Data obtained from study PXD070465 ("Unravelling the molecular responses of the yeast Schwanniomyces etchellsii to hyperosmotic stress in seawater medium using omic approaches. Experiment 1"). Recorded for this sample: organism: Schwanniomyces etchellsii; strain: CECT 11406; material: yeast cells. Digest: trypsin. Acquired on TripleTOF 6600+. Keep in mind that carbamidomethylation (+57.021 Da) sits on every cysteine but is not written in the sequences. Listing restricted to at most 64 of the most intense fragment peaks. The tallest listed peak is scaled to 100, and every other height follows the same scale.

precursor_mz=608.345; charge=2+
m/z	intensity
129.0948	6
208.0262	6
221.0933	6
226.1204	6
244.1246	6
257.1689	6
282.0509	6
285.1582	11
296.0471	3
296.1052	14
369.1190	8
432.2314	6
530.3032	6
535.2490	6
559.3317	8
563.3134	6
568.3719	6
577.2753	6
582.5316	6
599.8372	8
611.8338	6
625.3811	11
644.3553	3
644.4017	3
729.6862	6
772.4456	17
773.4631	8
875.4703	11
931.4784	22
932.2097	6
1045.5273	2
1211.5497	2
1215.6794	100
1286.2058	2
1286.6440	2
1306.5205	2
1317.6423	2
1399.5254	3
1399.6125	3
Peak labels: {"y6": 625.3811, "y7": 772.4456, "y10++": 530.3032, "b3": 244.1246, "b9": 875.4703, "b3-H2O": 226.1204, "p-NH3++": 599.8372, "p": 1215.6794}
Peptide: VGSSIFGARPPK
ID confidence: 90%
Molecular formula: C55H90N16O15
Calculated mass: 1214.6772 Da
Cleavages seen: 5 of 11
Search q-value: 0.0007
Measured neutral mass: 1214.675 Da
Residues whose order the peaks leave open: V1-G2, S4-I5, G7-R9, P10-K12